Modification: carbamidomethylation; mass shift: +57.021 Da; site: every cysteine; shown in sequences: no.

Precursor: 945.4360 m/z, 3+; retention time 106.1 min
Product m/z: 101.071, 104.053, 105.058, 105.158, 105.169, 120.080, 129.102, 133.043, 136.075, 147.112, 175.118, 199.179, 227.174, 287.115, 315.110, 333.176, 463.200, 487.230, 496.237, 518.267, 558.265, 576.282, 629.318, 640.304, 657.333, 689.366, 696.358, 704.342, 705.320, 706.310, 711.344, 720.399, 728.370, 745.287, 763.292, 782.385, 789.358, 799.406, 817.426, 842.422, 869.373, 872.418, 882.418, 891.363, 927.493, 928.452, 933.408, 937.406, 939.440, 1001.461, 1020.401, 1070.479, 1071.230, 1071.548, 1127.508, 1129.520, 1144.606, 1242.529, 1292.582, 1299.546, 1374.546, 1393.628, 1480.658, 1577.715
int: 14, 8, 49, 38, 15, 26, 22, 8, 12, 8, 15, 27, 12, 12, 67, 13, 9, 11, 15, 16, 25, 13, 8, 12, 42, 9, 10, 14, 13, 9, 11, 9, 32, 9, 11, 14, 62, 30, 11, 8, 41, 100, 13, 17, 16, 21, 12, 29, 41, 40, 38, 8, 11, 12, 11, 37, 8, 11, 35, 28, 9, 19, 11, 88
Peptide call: IIPSFMLQGGDFTQGN(+0.98)GMGGESIYGEK (fairly confident, 90%)
Theoretical neutral mass: 2833.2939 Da
Matched intensity: 21%
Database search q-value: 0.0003
Peak identities: 939.44 = y9+; 1299.55 = y13+; 199.18 = a2+; 120.08 = Imm-F; 129.10 = y1-H2O+; 496.24 = y4+; 101.07 = Imm-Q; 882.42 = y8+; 333.18 = y3+; 227.17 = b2+; 136.08 = Imm-Y; 1127.51 = y11+; 1242.53 = y12+; 696.36 = y6+; 689.37 = b6+; 104.05 = Imm-M; 1070.48 = y10+; 147.11 = y1+

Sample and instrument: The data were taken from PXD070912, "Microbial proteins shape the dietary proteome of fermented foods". Enzyme used for proteolysis: trypsin. The instrument was Orbitrap Exploris 480, and the fragmentation method was HCD.